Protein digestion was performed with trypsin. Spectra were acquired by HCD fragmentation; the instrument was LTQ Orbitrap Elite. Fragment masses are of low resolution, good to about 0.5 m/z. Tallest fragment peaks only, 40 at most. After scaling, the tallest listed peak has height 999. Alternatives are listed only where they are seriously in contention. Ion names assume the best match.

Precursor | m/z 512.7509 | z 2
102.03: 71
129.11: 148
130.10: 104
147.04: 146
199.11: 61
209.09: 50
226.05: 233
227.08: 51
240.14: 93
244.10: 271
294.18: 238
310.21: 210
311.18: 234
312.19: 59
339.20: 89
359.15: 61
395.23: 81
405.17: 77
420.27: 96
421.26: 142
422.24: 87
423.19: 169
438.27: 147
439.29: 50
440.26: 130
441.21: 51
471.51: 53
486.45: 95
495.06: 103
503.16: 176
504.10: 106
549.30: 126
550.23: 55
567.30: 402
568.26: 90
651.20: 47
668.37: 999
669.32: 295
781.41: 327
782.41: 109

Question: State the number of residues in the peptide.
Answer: The peptide is 8 residues long.

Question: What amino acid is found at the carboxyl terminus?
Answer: K, lysine.

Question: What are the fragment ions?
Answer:
- y1, 147.04
- y2, 310.21
- y3, 438.27
- y4, 567.30
- y5, 668.37
- y6, 781.41
- b2, 244.10
- y1-H2O, 129.11
- y3-H2O, 420.27
- y3-NH3, 421.26
- y4-H2O, 549.30
- b2-H2O, 226.05
- b3-H2O, 339.20
- b4-H2O, 440.26
- a1, 102.03
- y3 isotope, 439.29
- y4 isotope, 568.26
- y5 isotope, 669.32
- y6 isotope, 782.41

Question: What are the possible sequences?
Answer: ENITEQYK [99%]